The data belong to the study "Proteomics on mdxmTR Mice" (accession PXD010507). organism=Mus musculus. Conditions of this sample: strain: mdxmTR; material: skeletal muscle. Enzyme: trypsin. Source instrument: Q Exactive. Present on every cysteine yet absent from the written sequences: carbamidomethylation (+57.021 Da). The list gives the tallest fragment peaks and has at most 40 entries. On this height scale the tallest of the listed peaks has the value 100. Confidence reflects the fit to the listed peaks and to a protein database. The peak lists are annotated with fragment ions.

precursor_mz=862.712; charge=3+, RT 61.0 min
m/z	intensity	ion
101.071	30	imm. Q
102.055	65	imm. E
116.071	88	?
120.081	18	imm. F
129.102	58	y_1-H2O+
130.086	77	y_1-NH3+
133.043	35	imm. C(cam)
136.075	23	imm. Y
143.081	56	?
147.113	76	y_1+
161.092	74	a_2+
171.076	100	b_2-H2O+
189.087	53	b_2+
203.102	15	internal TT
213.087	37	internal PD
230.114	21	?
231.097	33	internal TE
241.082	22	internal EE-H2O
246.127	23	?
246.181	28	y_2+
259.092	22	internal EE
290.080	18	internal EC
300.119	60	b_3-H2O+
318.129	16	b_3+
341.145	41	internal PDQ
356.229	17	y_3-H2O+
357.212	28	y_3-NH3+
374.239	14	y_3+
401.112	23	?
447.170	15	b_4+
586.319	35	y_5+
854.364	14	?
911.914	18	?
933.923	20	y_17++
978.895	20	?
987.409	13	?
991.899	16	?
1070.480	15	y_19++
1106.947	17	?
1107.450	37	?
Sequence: STEECLSYFGVSETTGLTPDQVK, carrying a calcium ion in place of two protons (+37.947 Da) at an undetermined site (confidence 0.40); else none of these (confidence 0.60)